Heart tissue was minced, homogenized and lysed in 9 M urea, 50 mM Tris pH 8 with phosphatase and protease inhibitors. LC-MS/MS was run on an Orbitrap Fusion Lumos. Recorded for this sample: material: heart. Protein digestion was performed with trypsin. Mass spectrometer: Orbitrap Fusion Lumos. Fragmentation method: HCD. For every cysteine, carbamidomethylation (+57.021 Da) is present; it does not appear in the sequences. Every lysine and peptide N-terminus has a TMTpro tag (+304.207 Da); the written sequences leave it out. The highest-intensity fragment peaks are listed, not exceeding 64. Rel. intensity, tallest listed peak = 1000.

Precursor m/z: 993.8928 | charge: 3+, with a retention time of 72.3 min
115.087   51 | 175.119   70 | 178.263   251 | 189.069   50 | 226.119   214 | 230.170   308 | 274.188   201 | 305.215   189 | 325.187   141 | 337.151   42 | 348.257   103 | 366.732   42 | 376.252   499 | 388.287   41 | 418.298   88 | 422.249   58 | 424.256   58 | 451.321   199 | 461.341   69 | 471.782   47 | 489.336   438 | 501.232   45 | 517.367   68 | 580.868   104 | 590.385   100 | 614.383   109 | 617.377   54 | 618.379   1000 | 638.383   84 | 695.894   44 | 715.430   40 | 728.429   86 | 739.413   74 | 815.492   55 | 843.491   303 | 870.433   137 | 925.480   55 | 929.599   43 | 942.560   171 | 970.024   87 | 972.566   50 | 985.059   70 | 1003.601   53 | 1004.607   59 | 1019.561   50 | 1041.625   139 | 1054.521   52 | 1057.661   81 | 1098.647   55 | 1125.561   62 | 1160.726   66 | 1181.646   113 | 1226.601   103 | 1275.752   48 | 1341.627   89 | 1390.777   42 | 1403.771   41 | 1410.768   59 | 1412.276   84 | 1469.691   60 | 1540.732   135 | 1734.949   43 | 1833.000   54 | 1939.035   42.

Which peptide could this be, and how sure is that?
AIEPQVVGFSGLSDDKNYK
Assignment confidence: near certain

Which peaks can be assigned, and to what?
226.12 -> PQ internal, 305.22 -> intact tag, 325.19 -> PQV internal, 348.26 -> a1, 376.25 -> b1, 424.26 -> PQVV internal, 451.32 -> y1, 461.34 -> a2, 489.34 -> b2, 580.87 -> y4++, 590.39 -> a3, 614.38 -> y2, 618.38 -> b3, 638.38 -> y5++, 695.89 -> y6++, 715.43 -> b4, 728.43 -> y3, 739.41 -> y7++, 815.49 -> a5, 843.49 -> b5, 942.56 -> b6, 970.02 -> y12++, 1019.56 -> y13++, 1041.63 -> b7, 1098.65 -> b8, 1160.73 -> y4, 1181.65 -> y16++, 1275.75 -> y5, 1390.78 -> y6, 1734.95 -> y10, 1939.04 -> y12

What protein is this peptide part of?
BAG family molecular chaperone regulator 5 (Bag5, Q8CI32), residues 22 to 40.

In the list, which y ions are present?
y1, y2, y3, y4, y5, y6, y7, y10, y12, y13 and y16.

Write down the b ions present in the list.
b1, b2, b3, b4, b5, b6, b7 and b8.

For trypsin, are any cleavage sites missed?
missed=1; after K16.